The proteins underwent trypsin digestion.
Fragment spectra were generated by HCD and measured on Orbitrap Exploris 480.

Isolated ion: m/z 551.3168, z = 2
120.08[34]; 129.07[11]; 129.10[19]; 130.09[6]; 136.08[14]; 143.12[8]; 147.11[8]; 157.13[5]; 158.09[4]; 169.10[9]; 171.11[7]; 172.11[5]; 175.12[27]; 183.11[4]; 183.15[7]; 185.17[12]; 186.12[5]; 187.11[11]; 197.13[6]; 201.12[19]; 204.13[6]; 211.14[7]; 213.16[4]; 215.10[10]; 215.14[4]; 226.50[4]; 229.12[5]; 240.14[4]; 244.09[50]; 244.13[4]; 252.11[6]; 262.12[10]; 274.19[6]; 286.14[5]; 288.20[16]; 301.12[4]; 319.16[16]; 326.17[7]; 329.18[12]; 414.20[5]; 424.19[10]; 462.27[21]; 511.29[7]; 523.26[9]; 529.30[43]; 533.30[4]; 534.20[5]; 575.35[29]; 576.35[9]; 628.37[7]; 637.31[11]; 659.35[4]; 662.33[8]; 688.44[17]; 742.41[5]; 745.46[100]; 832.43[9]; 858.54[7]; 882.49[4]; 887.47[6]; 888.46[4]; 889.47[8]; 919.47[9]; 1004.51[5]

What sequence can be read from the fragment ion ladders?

The precursor, m/z 551.3168 with charge state 2+, has neutral mass 1100.619 Da.

The y series is read from the C-terminus and starts from water plus a proton (19.018):
y1 175.12: +156.10 = R
y2 274.19: +99.07 = V
y4 462.27: +188.08 = maybe G + M, or S + T; order not shown
y5 575.35: +113.08 = L/I
y6 688.44: +113.09 = L/I
y7 745.46: +57.02 = G
y8 858.54: +113.08 = L/I
From the final y ion to the full peptide (MH+): 243.09 = maybe D + Q, or E + N, or G + W; order not shown

b series, N-terminal end first, starting from the mass of a proton (1.007):
b ion 129.07: +128.06 = maybe Q, or A + G; order not shown
b ion 244.09: +115.02 = D
b ion 414.20: +170.11 = maybe A + V, or G + L/I; order not shown

That gives [gap 128.06]DLGLL[gap 188.08]VR; these steps do not settle the rest. I and L are not distinguished.

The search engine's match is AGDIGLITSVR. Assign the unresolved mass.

128.06 Da is AG, whose residues add up to 128.059.
188.08 Da is TS, whose residues add up to 188.080.
Total: 1100.619 Da calculated, 1100.619 Da from the precursor.

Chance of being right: 0.99
Assigned peaks:
| m/z | ion |
|---|---|
| 129.07 | b2 |
| 158.09 | y1-NH3 |
| 175.12 | y1 |
| 244.09 | b3 |
| 274.19 | y2 |
| 414.20 | b5 |
| 462.27 | y4 |
| 575.35 | y5 |
| 688.44 | y6 |
| 745.46 | y7 |
| 858.54 | y8 |
Further peaks fit a co-eluting peptide: HSAQVNVSGIQMDLR, charge 3, m/z 552.28; its peaks: y2 288.20, b4 424.19, b5 523.26, b6 637.31, y5 662.33, y7 832.43, y8 919.47